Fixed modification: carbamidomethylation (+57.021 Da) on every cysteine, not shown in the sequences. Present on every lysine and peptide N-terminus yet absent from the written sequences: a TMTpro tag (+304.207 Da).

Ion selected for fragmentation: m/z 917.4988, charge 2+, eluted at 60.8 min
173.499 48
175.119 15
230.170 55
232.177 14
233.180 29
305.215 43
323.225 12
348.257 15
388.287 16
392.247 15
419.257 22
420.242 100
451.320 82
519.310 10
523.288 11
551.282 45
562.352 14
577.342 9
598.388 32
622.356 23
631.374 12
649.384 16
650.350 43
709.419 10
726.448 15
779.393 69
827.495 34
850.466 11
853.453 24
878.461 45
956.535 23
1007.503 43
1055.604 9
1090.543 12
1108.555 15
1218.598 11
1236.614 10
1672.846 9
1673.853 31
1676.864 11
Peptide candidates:
1. DMVEVETQFK (confidence 99%)
Modified residues: only the fixed ones
Molecular formula: C69[13C]14H134N14[15N]4O25S
Calculated monoisotopic mass: 1832.9839 Da
Bond coverage: 9 of 9
Species: Rattus norvegicus
Residues the ladder does not order: none
Marked peaks:
173.499 48 ?
175.119 15 ?
230.170 55 ?
232.177 14 ?
233.180 29 ?
305.215 43 intact tag
323.225 12 ?
348.257 15 ?
388.287 16 ?
392.247 15 a1
419.257 22 ?
420.242 100 b1
451.320 82 y1
519.310 10 ?
523.288 11 a2
551.282 45 b2
562.352 14 ?
577.342 9 ?
598.388 32 y2
622.356 23 a3
631.374 12 ?
649.384 16 ?
650.350 43 b3
709.419 10 y3-NH3
726.448 15 y3
779.393 69 b4
827.495 34 y4
850.466 11 a5
853.453 24 ?
878.461 45 b5
956.535 23 y5
1007.503 43 b6
1055.604 9 y6
1090.543 12 b7-H2O
1108.555 15 b7
1218.598 11 b8-H2O
1236.614 10 b8
1672.846 9 ?
1673.853 31 ?
1676.864 11 ?

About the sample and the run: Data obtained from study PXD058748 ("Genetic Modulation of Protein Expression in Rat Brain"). The analysed material came from Rattus norvegicus. The digest was prepared with trypsin. Instrument: Orbitrap Fusion, HCD.